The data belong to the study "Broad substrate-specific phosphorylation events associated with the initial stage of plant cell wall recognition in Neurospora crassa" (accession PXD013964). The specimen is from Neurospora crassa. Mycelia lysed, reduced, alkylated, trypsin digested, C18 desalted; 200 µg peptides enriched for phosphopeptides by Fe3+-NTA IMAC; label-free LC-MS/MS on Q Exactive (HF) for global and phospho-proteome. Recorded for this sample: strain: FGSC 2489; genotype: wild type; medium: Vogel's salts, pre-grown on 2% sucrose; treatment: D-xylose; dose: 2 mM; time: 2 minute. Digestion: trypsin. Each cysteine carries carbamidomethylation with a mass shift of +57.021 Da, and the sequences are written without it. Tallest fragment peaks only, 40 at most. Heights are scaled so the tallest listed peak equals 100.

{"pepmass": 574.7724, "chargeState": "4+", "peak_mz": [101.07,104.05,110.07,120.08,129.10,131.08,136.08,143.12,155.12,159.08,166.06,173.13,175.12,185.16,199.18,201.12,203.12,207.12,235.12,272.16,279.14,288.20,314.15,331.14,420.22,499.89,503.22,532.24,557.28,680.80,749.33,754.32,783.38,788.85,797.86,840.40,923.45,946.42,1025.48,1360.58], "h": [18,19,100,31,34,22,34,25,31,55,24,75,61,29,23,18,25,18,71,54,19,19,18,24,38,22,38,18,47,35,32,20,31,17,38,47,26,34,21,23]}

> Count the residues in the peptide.
22 residues long.

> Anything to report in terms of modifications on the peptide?
Nope.

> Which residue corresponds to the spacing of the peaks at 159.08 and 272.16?
With a residue mass of 113.08, leucine or isoleucine (L/I) matches the gap of 113.08.

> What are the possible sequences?
TGLVMSLPHGYDGQGPEHSSAR - 99%

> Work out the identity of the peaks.
y1 175.12 | y4 420.22 | y5 557.28 | y5^2 279.14 | y7 783.38 | y8 840.40 | y10 1025.48 | y13 1360.58 | y13^2 680.80 | y14^2 749.33 | y14^3 499.89 | y15^2 797.86 | y15^3 532.24 | b2 159.08 | b3 272.16 | y15-18^2 788.85 | a2 131.08 | int(SL-28) 173.13 | int(SL) 201.12 | int(PH-28) 207.12 | int(PH) 235.12 | immonium Q 101.07 | immonium M 104.05 | immonium H 110.07 | immonium Y 136.08